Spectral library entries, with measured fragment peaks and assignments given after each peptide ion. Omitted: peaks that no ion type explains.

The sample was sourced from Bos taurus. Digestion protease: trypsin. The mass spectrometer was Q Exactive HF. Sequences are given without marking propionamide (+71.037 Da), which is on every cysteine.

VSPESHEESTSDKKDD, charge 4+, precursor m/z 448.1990
pk 159.113 704 = a2;
pk 187.108 596 = b2;
pk 189.087 561 = y3++;
pk 253.133 191 = y4++;
pk 377.166 239 = y3;
pk 395.193 726 = b4-H2O;
pk 401.674 300 = y14++++;
pk 401.923 306 = y14++++ iso1;
pk 404.689 191 = y7++;
pk 439.196 412 = b8-H2O++;
pk 505.264 339 = y4;
pk 535.228 1000 = y14+++;
pk 689.288 392 = y12++;
pk 707.312 265 = y6;
pk 753.811 176 = y13++;
pk 754.311 241 = y13++ iso1;
pk 895.394 180 = b8
Certainty: 99%

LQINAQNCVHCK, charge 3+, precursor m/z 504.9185
pk 110.071 251 = imm. H;
pk 129.102 539 = y1-H2O;
pk 130.086 173 = y1-NH3;
pk 147.112 558 = y1;
pk 214.154 191 = a2;
pk 225.122 458 = b2-NH3;
pk 242.149 1000 = b2;
pk 321.159 539 = y2;
pk 458.217 435 = y3;
pk 478.709 150 = y7-NH3++;
pk 487.221 127 = y7++;
pk 522.737 458 = y8++;
pk 557.285 209 = y4;
pk 571.243 179 = y9-NH3++;
pk 579.758 482 = y9++;
pk 636.300 326 = y10++;
pk 691.816 303 = y11-NH3++;
pk 731.329 224 = y5;
pk 845.379 393 = y6;
pk 973.432 223 = y7;
pk 1044.472 274 = y8
Certainty: 99%

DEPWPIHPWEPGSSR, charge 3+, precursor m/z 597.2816
pk 159.092 223 = imm. W;
pk 175.119 486 = y1;
pk 217.081 394 = a2;
pk 245.078 269 = b2;
pk 348.205 298 = internal PIH;
pk 458.216 244 = y8++;
pk 485.238 160 = y5-H2O;
pk 503.258 339 = y5;
pk 517.741 237 = y9-H2O++;
pk 526.746 433 = y9++;
pk 631.820 805 = y11++;
pk 818.372 222 = y7;
pk 915.428 1000 = y8
Certainty: 99%